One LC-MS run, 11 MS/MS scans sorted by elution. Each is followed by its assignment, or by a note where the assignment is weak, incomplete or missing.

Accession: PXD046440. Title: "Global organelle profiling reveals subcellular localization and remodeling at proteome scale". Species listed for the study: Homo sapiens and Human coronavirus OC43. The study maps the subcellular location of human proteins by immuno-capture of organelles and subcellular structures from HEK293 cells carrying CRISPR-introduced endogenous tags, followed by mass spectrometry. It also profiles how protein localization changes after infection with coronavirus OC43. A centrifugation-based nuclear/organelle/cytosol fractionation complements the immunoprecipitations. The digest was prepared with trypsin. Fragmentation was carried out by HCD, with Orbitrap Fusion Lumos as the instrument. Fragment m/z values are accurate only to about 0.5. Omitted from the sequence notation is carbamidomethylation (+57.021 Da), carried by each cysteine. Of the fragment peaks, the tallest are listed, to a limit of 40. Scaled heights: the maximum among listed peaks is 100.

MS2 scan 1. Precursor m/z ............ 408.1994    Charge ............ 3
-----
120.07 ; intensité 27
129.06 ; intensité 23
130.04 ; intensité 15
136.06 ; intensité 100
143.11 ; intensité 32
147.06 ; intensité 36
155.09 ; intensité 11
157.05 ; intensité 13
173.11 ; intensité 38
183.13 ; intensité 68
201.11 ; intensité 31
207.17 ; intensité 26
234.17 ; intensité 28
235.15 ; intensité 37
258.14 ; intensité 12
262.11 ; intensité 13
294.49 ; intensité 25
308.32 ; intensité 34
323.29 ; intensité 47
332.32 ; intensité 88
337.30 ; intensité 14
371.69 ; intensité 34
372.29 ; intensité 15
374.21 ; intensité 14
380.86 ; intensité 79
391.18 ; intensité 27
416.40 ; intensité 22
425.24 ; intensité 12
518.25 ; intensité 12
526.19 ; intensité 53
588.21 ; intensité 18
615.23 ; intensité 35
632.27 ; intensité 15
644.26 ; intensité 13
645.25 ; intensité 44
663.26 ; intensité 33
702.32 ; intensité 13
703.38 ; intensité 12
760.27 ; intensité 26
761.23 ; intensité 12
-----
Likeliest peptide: EVYAPHTSYR, 90%
Error: -1.2 ppm
Order not fixed by the main ion series: E1-Y3, S8-R10
Ions assigned: 136.06 -> imm(Y), 157.05 -> y1-H2O, 201.11 -> a2, 332.32 -> y5²⁺ or y8³⁺, 374.21 -> b3-H2O, 380.86 -> y6²⁺, 416.40 -> y7²⁺, 425.24 -> y3, 526.19 -> y4, 663.26 -> y5, 760.27 -> y6, 761.23 -> y6+i

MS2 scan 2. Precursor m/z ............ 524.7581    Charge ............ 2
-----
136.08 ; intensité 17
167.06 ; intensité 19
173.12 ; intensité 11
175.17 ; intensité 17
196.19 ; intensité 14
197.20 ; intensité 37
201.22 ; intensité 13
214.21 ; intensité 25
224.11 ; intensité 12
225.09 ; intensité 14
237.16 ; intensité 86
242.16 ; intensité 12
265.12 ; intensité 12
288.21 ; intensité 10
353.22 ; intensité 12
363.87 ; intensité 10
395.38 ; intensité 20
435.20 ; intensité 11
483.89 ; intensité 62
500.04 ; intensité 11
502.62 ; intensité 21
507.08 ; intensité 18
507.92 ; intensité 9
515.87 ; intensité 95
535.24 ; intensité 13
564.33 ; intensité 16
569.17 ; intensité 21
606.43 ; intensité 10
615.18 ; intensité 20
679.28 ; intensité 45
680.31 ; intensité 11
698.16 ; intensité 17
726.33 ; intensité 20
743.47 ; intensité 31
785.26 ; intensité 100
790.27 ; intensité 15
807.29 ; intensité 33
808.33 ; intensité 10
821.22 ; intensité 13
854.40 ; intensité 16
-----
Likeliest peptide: QLQDEM[Oxidation]LR, 98%
Error: -0.2 ppm
Order not fixed by the main ion series: Q1-L2
Ions assigned: 175.17 -> y1, 214.21 -> a2, 224.11 -> b2-H2O, 225.09 -> b2-NH3, 242.16 -> b2, 288.21 -> y2, 353.22 -> b3-NH3, 435.20 -> y3, 515.87 -> prec-H2O²⁺, 564.33 -> y4, 679.28 -> y5, 680.31 -> y5+i, 790.27 -> y6-NH3, 807.29 -> y6, 808.33 -> y6+i

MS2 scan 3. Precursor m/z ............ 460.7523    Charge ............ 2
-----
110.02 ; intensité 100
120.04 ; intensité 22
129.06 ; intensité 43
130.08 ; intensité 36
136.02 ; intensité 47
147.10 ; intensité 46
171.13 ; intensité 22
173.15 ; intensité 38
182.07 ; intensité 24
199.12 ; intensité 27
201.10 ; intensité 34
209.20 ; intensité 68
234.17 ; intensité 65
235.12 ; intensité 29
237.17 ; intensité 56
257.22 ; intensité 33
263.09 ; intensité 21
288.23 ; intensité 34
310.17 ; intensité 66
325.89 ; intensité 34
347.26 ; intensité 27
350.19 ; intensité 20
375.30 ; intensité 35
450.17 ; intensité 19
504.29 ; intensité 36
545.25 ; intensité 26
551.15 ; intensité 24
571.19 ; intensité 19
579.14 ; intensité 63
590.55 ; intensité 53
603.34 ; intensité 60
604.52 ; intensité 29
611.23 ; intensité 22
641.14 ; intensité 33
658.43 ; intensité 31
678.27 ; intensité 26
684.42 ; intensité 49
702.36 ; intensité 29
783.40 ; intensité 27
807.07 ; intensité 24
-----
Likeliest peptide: none found

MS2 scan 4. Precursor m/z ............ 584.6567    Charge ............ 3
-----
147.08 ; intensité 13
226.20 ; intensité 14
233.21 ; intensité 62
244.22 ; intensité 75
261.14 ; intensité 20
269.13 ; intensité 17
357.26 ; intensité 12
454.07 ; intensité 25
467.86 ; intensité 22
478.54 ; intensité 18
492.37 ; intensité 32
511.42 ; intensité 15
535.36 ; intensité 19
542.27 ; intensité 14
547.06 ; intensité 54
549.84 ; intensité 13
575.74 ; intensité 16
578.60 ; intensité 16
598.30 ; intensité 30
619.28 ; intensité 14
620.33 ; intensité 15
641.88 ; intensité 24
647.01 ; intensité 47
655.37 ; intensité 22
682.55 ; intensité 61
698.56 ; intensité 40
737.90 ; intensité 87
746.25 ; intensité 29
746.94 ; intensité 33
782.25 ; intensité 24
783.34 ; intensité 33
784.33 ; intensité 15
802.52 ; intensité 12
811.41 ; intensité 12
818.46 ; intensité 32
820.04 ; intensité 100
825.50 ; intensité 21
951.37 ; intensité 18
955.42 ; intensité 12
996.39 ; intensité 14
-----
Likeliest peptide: unidentified

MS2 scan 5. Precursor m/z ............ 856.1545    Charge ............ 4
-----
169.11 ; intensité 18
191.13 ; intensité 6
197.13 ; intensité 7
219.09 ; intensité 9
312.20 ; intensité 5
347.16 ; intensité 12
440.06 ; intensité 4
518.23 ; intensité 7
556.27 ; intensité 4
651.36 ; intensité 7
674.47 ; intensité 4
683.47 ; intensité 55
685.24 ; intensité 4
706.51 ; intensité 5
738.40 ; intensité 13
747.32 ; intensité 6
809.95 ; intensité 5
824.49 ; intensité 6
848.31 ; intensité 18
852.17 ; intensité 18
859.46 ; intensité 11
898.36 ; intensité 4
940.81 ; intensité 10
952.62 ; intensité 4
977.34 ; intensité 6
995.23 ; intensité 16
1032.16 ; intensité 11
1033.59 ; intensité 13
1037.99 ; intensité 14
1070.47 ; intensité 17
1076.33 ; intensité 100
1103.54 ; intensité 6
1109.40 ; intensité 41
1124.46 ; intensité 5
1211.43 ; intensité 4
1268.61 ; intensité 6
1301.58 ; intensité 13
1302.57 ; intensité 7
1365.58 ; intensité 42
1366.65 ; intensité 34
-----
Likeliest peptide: no peptide assigned

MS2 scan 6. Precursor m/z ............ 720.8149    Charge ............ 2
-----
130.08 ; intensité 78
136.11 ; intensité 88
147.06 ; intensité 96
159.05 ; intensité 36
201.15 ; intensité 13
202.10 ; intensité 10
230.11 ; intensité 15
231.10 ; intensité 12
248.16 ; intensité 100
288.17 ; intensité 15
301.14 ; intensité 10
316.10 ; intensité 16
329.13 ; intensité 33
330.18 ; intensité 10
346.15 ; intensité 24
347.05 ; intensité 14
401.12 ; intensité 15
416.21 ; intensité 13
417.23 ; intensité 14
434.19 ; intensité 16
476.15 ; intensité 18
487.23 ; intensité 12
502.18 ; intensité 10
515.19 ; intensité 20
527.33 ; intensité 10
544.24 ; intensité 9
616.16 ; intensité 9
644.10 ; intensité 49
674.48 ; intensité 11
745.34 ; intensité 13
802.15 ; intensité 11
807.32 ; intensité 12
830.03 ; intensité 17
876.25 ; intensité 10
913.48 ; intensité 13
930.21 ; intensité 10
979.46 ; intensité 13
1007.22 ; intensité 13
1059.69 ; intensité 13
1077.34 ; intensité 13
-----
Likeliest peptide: LSYPACWEWTQ, 90%
Error: -1.9 ppm
Order not fixed by the main ion series: L1-S2, P4-E8
Ions assigned: 130.08 -> y1-NH3, 136.11 -> imm(Y), 147.06 -> y1, 159.05 -> imm(W), 201.15 -> b2, 230.11 -> y2-H2O, 248.16 -> y2, 346.15 -> b3-H2O, 416.21 -> y3-H2O, 417.23 -> y3-NH3, 434.19 -> y3, 979.46 -> a8, 1077.34 -> y8

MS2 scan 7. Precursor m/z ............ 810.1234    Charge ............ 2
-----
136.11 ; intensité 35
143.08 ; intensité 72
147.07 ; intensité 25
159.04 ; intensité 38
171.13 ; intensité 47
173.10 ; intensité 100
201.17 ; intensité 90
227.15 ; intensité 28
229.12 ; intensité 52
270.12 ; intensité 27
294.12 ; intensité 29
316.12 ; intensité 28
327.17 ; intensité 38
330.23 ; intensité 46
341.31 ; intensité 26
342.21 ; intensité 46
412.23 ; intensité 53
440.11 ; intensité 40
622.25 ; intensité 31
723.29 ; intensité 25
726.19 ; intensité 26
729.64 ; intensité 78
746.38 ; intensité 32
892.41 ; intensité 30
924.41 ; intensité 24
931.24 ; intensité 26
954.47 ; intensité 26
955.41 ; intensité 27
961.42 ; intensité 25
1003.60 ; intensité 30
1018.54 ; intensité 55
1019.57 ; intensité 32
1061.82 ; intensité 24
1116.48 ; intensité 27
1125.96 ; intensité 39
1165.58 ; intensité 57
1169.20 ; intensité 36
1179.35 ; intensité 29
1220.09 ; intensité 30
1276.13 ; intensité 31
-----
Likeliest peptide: no confident match

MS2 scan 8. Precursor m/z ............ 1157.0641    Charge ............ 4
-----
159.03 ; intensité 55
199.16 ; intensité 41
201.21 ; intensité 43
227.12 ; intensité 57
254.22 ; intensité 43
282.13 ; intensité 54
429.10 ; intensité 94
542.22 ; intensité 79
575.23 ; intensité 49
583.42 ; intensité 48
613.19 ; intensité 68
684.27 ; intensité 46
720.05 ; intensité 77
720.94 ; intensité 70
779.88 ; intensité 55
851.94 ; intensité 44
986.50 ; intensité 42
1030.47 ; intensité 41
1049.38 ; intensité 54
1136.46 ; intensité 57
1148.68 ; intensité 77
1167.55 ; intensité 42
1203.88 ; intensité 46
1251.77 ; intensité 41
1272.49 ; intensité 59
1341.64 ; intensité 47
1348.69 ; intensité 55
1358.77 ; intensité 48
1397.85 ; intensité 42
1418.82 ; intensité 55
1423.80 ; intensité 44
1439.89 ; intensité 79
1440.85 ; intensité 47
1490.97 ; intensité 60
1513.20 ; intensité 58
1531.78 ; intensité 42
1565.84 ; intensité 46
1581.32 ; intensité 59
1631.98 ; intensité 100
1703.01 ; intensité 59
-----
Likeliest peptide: none found

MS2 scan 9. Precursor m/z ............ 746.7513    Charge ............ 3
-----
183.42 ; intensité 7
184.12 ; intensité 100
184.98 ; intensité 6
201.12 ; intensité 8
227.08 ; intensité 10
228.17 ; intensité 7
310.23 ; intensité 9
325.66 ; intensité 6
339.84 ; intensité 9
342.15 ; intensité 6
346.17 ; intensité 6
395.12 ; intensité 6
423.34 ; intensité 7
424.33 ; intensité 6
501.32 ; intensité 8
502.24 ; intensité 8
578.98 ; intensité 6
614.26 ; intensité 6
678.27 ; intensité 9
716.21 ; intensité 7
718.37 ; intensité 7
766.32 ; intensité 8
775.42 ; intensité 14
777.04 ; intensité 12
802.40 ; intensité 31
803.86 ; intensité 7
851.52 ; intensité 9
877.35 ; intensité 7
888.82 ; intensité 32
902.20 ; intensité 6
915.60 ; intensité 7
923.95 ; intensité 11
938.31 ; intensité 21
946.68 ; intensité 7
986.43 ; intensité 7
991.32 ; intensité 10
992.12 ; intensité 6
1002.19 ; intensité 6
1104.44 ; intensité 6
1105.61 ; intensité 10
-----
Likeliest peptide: no confident match

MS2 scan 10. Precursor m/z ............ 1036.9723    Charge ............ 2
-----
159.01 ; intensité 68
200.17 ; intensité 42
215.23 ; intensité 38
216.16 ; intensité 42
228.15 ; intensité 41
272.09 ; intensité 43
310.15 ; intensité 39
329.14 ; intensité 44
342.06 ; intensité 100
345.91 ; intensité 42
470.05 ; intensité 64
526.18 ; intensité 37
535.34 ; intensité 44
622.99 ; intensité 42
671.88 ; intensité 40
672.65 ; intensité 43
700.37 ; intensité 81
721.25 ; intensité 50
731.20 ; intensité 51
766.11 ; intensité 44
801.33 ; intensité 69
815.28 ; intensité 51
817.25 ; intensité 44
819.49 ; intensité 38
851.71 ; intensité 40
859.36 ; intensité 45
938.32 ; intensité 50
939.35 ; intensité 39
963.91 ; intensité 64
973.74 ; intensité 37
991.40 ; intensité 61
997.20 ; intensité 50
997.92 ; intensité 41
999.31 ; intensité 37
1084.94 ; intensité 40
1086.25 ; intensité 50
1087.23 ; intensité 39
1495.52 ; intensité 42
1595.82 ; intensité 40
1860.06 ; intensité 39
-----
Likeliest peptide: unidentified

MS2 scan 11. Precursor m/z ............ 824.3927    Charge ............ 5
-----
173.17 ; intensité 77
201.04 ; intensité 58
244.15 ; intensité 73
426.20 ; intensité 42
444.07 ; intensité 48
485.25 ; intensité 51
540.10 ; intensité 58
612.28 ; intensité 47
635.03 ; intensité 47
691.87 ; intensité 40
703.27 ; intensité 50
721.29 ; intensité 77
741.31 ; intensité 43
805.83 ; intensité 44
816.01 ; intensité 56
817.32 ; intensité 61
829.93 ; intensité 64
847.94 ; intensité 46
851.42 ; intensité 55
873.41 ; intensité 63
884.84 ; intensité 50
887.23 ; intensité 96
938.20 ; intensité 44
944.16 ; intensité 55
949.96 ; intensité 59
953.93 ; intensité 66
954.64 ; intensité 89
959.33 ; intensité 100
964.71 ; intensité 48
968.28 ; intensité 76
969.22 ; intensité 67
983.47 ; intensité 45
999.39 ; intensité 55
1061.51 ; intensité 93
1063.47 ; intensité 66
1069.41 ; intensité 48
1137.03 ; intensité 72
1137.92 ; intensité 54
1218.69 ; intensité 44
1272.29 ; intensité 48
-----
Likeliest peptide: no peptide assigned